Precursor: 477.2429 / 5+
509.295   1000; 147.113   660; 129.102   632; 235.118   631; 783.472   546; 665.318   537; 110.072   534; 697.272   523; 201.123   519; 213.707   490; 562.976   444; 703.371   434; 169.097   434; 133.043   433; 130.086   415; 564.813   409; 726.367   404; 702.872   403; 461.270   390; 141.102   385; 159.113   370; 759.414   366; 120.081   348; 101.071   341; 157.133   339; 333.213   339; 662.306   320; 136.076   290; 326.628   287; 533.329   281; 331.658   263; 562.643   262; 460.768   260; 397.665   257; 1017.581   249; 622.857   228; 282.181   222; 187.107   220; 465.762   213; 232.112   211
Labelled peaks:
m/z 147.113: y1 +K
m/z 333.213: y3 +SV
m/z 533.329: y5 +TV
m/z 783.472: y7 +HI
m/z 460.768: y8^2+ +H
m/z 1017.581: y9 +P
m/z 509.295: y9^2+
m/z 622.857: y11^2+ +VQ
m/z 702.872: y12^2+ +C[Carbamidomethyl]
m/z 759.414: y13^2+ +L
m/z 562.643: y15^3+ +PA
m/z 697.272: b6
m/z 397.665: b7^2+ +P
m/z 129.102: y1-18
m/z 130.086: y1-17
m/z 564.813: y10-17^2+
m/z 141.102: internal PA-28
m/z 159.113: internal VS-28
m/z 169.097: internal PA
m/z 187.107: internal VS
m/z 201.123: internal TV
m/z 235.118: internal PH
m/z 282.181: internal PAL
m/z 101.071: immonium Q
m/z 110.072: immonium H
m/z 133.043: immonium C(cam)
m/z 562.976: y15^3+ M+1
m/z 703.371: y12^2+ M+1
ID: SPHC[Carbamidomethyl]TNPALC[Carbamidomethyl]VQPHHITVSVK, very strong
Mods: carbamidomethylation on C4 and carbamidomethylation on C10; Calculated monoisotopic mass: 2381.1733 Da; Bond coverage: 11 of 20; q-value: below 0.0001; Neutral mass: 2381.178 Da

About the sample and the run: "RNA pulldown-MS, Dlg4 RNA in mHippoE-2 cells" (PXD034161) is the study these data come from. Source organism: Mus musculus. The sample: strain: mHippoE-2; material: hippocampal cell line lysate; extract: RNA pulldown, streptavidin-agarose, biotin elution. Enzyme: trypsin. The instrument used was Q Exactive HF.